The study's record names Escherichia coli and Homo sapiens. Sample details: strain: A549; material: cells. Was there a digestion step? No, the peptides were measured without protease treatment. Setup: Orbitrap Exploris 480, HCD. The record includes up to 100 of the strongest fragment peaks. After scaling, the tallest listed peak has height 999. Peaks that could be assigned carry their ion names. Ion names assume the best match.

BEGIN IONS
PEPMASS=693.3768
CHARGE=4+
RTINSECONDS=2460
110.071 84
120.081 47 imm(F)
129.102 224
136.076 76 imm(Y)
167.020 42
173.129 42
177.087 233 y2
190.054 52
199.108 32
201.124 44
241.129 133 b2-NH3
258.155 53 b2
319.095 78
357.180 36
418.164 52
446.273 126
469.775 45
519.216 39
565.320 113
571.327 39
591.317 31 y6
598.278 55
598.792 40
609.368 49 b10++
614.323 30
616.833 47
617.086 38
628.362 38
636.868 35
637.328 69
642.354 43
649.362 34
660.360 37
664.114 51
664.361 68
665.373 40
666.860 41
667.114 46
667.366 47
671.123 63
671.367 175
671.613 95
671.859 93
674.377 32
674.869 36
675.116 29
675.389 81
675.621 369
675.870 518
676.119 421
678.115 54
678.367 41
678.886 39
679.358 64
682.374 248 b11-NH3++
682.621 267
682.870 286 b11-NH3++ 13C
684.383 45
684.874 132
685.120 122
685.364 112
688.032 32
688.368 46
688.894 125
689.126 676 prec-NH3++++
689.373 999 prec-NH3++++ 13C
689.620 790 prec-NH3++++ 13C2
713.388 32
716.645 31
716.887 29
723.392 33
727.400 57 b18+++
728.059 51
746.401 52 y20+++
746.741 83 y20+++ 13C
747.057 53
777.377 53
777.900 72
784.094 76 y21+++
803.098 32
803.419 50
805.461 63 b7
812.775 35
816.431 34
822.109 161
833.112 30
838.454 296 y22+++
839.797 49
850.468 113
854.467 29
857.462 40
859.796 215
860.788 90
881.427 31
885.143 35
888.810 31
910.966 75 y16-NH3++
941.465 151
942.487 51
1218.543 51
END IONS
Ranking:
1. TRYIASLKQRYTQSNGRRPFGISA, 90%
Elemental formula: C121H196N40O35 | Calculated monoisotopic mass: 2769.4787 Da | Share of listed intensity explained: 40% | Cleavages seen: 7 of 23 | Stretches of unproven order: T1-R2, A5-L7, K8-R10, Y11-R18, P19-I22, S23-A24